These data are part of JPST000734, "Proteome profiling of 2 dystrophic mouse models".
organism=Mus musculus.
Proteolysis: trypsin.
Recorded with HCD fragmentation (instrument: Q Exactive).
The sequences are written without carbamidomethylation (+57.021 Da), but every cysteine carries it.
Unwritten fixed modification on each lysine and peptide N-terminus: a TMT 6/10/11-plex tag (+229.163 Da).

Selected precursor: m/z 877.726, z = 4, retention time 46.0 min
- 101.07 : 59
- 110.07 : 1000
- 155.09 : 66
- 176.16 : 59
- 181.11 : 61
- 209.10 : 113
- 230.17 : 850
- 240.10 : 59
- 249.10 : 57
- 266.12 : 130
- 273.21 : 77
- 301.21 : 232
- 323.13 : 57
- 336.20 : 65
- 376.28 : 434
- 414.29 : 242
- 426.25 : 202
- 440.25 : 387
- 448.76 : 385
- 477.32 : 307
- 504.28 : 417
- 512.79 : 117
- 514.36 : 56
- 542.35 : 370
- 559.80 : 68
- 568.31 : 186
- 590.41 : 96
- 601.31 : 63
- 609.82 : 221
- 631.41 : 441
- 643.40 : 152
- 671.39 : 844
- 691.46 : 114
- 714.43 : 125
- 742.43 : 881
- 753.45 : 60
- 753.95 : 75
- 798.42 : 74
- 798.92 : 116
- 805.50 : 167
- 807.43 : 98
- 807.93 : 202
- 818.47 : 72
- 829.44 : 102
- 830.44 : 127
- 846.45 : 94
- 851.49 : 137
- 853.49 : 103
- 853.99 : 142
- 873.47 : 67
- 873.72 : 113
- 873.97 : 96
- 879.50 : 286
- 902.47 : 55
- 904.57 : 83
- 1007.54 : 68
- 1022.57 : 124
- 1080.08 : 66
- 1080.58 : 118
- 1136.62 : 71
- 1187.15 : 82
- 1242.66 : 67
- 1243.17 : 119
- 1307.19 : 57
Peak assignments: {"110.07": "immonium H", "742.43": "b5", "230.17": "whole tag", "671.39": "b4", "631.41": "y7^2", "376.28": "y1", "504.28": "b7^2", "440.25": "b6^2", "542.35": "b3", "477.32": "y2", "414.29": "b2", "301.21": "b1", "609.82": "b9-18^2", "568.31": "b8^2", "805.50": "y5", "643.40": "a4", "853.99": "y11^2 iso1", "266.12": "internal HQ", "714.43": "a5", "1022.57": "y14^2", "1243.17": "y18-17^2 iso1", "1080.58": "y15^2 iso1", "691.46": "y4", "873.72": "precursor-17^4 iso1", "209.10": "internal AH", "853.49": "y11^2", "873.97": "precursor-17^4 iso2", "590.41": "y3", "904.57": "y6", "1187.15": "y17^2", "273.21": "a1", "753.95": "y9^2 iso1", "1136.62": "y16^2", "1007.54": "b7", "559.80": "b8-17^2", "1242.66": "y18-17^2", "873.47": "precursor-17^4", "1080.08": "y15^2", "181.11": "internal AH-28", "753.45": "y9^2", "101.07": "immonium Q", "514.36": "a3"}
Sequence: ALQEAHQQTLDD[-18.0106]LQAEEDKVNTLTK
Estimated confidence: 0.70
Competing matches: ALQEAHQQTLD[-18.0106]DLQAEEDKVNTLTK (confidence 0.10)
Measured neutral mass: 3506.875 Da